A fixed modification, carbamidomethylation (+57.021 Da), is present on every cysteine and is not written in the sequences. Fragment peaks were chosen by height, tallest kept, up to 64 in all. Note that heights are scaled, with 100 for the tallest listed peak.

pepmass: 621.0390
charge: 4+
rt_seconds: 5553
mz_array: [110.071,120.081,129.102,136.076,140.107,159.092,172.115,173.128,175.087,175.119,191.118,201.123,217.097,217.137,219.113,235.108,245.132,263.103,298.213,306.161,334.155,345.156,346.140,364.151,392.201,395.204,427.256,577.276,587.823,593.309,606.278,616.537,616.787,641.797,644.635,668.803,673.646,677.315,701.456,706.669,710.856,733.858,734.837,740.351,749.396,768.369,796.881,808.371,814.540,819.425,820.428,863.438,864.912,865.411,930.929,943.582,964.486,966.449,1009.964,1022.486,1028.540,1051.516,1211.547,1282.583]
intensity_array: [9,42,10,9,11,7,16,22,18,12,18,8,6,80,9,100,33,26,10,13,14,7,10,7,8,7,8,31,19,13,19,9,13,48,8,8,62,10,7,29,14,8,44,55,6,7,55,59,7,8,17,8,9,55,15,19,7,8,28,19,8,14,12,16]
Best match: DFTVSAMHGDMDQKERDVIMR - very high, 99%
Mods: none
Elemental formula: C102H165N31O35S3
Mass error: +0.9 ppm
Bond coverage: 12 of 20
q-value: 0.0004
Protein match: Eukaryotic initiation factor 4A-I (EIF4A1, P60842)
Measured neutral mass: 2480.127 Da
Residues whose order the peaks leave open: D1-F2, M11-D12, Q13-I19
Fragment matches:
a2 235.108
y17³⁺ 673.646
y19³⁺ 740.351
y14²⁺ 865.411
y13²⁺ 796.881
immonium F 120.081
y14³⁺ 577.276
y18³⁺ 706.669
y17²⁺ 1009.964
b2 263.103
internal TV-CO 173.128
y9²⁺ 587.823
y15²⁺ 930.929
y11²⁺ 710.856
y2 306.161
precursor-NH3⁴⁺ 616.787
y1 175.119
b3-H2O 346.140
precursor-H2O⁴⁺ 616.537
immonium H 110.071
internal TV 201.123
y16²⁺ 966.449
y16³⁺ 644.635
y12²⁺ 768.369
b3 364.151
Probable second peptide in the scan: MLFWACSTNKPEGYR/3 at m/z 620.62, with b2 245.132, b3 392.201, y3 395.204, y6 749.396, y7 863.438, y8 964.486, y9 1051.516, y10 1211.547, y11 1282.583

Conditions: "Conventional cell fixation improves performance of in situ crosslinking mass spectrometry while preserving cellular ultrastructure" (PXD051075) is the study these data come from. Species in the dataset: Escherichia coli and Homo sapiens. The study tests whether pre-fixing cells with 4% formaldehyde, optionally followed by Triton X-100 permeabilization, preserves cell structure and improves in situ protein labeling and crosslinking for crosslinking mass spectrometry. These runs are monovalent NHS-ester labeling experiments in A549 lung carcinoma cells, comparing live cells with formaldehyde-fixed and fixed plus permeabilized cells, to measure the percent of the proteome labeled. Sample conditions: strain: A549; material: cells; treatment: no fixation; dose: 1 mM labeling reagent; time: 30 min labeling; medium: Ham's F-12K with 10% FBS. Enzymatic digestion was performed using trypsin. Setup: Orbitrap Eclipse, HCD.